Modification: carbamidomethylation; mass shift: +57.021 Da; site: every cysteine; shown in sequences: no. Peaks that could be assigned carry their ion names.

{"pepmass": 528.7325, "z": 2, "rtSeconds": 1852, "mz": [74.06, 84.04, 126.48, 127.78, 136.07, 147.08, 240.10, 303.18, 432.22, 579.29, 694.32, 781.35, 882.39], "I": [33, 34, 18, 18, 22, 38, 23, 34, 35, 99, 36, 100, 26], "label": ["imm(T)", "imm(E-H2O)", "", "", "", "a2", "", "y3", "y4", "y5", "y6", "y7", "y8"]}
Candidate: SSTSDFEAGR
Confidence in the match: confident, 99%
Mods: none; Chemical formula: C42H65N13O19; Matched intensity: 84%; Bond coverage: 6 of 9; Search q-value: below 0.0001; Species: Chlamydomonas reinhardtii; Measured neutral mass: 1055.450 Da

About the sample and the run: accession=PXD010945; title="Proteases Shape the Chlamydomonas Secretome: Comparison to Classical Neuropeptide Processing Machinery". Origin (species): Chlamydomonas reinhardtii. Sample conditions: material: soluble secretome of mating gametes; extract: SDS-PAGE gel slice, tryptic digest. The proteins had been digested by trypsin. Spectrometer: Orbitrap Fusion.